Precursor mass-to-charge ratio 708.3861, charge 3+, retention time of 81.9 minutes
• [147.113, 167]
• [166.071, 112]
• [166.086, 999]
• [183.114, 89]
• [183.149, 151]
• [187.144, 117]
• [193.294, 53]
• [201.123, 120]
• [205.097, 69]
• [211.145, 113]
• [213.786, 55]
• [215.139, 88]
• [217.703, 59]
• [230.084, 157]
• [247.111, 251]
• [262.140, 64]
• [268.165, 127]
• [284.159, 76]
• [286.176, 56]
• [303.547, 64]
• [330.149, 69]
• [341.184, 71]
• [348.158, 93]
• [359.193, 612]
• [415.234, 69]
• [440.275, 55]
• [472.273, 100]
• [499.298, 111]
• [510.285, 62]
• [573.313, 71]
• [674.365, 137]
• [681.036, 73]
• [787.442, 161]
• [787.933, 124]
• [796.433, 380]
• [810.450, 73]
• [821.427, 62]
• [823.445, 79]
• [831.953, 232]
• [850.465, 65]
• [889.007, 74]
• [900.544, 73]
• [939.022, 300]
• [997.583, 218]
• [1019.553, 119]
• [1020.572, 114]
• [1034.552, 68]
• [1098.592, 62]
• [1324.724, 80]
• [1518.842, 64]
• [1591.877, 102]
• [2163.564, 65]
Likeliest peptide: no peptide assigned

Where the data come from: Taxon: Bos taurus. Recorded for this sample: strain: German Holstein; material: kidney cortex and medulla; medium: total mixed ration, 15% crude protein. The sample was digested using trypsin. The experiment used Q Exactive HF as its mass spectrometer.